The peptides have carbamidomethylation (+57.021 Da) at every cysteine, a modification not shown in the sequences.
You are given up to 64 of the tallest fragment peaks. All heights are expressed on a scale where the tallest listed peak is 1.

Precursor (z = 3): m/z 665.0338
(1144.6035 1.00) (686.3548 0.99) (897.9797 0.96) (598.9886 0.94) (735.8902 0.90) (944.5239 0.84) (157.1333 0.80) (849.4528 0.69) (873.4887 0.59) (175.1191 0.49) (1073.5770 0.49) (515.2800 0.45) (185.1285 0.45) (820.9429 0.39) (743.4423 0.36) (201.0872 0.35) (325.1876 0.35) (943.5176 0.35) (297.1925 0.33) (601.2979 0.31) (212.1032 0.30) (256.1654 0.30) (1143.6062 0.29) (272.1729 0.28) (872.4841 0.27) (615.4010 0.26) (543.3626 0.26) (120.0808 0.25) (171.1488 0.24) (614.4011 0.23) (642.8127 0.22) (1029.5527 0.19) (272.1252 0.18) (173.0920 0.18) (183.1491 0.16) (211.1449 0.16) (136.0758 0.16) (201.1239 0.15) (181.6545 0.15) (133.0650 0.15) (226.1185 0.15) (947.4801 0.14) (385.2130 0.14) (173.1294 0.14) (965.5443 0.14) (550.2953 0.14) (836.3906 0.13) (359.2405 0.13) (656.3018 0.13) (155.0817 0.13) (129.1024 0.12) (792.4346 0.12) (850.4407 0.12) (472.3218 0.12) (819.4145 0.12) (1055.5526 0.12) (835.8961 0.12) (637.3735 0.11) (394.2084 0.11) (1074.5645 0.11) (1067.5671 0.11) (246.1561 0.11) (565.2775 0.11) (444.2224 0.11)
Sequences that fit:
- VVPGGLVSNAIVGETRPGDR: 90%
Modified residues: none
Intensity explained: 34%
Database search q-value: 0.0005
From protein: nitric oxide dioxygenase (Rv0385, Q7ARS9)
Species: Mycobacterium tuberculosis
Order taken from the database: S8-A10, I11-R16, P17-D19
Identified fragments:
- 171.1488: a2
- 175.1191: y1
- 212.1032: internal PGG
- 325.1876: internal PGGL
- 444.2224: y4
- 550.2953: y10++
- 598.9886: y18+++
- 686.3548: y13++
- 735.8902: y14++
- 792.4346: y15++
- 820.9429: y16++
- 849.4528: y17++
- 897.9797: y18++

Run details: Source species: Mycobacterium tuberculosis H37Rv. The protease used was trypsin. The spectra were recorded on Orbitrap Eclipse.